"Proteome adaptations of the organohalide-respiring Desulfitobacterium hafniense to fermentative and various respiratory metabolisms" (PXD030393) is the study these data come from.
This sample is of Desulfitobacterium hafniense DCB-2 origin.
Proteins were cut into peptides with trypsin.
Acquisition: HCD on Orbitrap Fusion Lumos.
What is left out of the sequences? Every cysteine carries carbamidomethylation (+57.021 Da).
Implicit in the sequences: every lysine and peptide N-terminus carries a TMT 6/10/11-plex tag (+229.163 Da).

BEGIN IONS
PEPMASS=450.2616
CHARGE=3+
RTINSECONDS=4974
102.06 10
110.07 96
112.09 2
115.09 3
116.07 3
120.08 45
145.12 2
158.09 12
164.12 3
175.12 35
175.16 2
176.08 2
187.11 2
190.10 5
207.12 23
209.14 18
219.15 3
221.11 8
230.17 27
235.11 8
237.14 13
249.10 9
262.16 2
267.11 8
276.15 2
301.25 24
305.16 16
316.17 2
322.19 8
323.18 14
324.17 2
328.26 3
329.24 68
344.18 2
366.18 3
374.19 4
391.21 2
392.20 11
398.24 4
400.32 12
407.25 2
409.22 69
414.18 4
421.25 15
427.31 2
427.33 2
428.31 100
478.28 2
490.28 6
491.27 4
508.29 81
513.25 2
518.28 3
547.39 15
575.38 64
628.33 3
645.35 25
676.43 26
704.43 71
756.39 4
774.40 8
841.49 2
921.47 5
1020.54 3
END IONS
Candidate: VVFEHVSFR (confidence 99%)
Calculated mass: 1347.7502 Da | Mass error: +9.4 ppm | Share of listed intensity explained: 94% | Bonds covered: 8 of 8 | Protein: ABC transporter related (Dhaf_0341, B8G1N5) | Position in protein: 347-355 | Taxon: Desulfitobacterium hafniense | Residues whose order the peaks leave open: none
What each peak is:
  175.12 y1
  322.19 y2
  409.22 y3
  508.29 y4
  645.35 y5
  323.18 y5(2+)
  774.40 y6
  921.47 y7
  1020.54 y8
  329.24 b1
  428.31 b2
  575.38 b3
  704.43 b4
  841.49 b5
  421.25 b5(2+)
  158.09 y1-NH3
  305.16 y2-NH3
  391.21 y3-H2O
  392.20 y3-NH3
  490.28 y4-H2O
  491.27 y4-NH3
  628.33 y5-NH3
  756.39 y6-H2O
  301.25 a1
  400.32 a2
  547.39 a3
  676.43 a4
  187.11 internal VS
  207.12 internal SF-CO
  209.14 internal HV-CO
  235.11 internal SF
  237.14 internal HV
  249.10 internal EH-H2O
  267.11 internal EH
  324.17 internal HVS
  366.18 internal EHV
  414.18 internal FEH
  513.25 internal VFEH
  102.06 imm E
  110.07 imm H
  112.09 imm R-NH3
  120.08 imm F
  230.17 intact tag